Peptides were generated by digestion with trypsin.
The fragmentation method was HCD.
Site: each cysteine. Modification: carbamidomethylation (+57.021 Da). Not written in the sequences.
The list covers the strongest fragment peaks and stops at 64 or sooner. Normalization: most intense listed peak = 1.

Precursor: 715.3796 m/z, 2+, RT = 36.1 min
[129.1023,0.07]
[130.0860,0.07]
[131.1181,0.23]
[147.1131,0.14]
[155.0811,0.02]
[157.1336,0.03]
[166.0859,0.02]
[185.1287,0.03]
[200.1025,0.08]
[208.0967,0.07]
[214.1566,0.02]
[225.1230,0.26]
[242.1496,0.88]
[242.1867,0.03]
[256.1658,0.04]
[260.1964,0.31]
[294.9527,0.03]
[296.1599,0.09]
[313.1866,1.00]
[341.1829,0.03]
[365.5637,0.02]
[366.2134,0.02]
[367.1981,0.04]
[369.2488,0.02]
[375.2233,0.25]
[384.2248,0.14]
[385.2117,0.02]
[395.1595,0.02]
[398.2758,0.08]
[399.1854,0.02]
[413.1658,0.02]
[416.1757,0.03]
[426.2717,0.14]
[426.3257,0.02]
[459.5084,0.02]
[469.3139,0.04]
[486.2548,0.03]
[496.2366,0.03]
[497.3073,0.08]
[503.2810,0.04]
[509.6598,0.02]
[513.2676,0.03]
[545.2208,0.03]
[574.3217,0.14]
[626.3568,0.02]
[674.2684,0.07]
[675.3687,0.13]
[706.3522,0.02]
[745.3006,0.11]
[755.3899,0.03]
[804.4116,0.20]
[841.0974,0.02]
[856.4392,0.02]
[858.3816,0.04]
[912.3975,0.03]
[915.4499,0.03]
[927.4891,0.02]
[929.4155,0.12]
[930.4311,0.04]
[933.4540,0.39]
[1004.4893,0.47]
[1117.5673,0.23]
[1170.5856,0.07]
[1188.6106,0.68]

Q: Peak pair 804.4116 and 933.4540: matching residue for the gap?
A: The spacing of 129.0424 matches glutamate (E), whose residue mass is 129.0426.

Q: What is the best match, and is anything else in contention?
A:
  IQALAEETAQN[Deamidated]LK: 99%

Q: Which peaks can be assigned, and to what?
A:
  129.1023 y1-H2O
  130.0860 y1-NH3
  147.1131 y1
  157.1336 int. AL-CO
  185.1287 int. AL
  200.1025 int. QA
  214.1566 a2
  225.1230 b2-NH3
  242.1496 b2
  242.1867 y2-H2O
  256.1658 int. ALA
  260.1964 y2
  296.1599 b3-NH3
  313.1866 b3
  375.2233 y3
  384.2248 int. QALA
  398.2758 a4
  416.1757 int. TAQN[Deamidated]
  426.2717 b4
  469.3139 a5
  486.2548 y4-NH3
  497.3073 b5
  503.2810 y4
  574.3217 y5
  626.3568 b6
  675.3687 y6
  755.3899 b7
  804.4116 y7
  856.4392 b8
  915.4499 y8-H2O
  927.4891 b9
  933.4540 y8
  1004.4893 y9
  1117.5673 y10
  1188.6106 y11

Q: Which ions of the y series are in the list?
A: y1, y2, y3, y4, y5, y6, y7, y8, y9, y10 and y11.

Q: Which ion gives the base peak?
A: The signal at m/z 313.1866 corresponds to b3, namely the first 3 residues (IQA), charge 1+.